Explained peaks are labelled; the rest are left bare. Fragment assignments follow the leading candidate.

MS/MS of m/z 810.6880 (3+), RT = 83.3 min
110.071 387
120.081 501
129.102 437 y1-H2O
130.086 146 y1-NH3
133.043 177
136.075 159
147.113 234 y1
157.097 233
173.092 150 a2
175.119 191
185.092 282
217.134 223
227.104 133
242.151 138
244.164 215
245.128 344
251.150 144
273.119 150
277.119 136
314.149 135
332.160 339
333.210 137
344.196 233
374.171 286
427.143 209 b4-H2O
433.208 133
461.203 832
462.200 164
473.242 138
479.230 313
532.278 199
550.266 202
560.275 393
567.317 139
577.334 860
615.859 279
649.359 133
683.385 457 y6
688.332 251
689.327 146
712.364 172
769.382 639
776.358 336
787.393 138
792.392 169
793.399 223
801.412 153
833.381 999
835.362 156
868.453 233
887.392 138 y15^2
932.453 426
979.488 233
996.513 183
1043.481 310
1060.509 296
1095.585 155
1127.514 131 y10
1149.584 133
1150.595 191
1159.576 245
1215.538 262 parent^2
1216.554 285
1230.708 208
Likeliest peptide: EAEDVIWEDSEAEEDPERPGK
Match probability: 60%
Runners-up: other 40%

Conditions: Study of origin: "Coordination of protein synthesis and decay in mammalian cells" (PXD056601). Sample origin: Mus musculus. The sample was digested using trypsin. Fragmentation was carried out by HCD, with Orbitrap Exploris 480 as the instrument.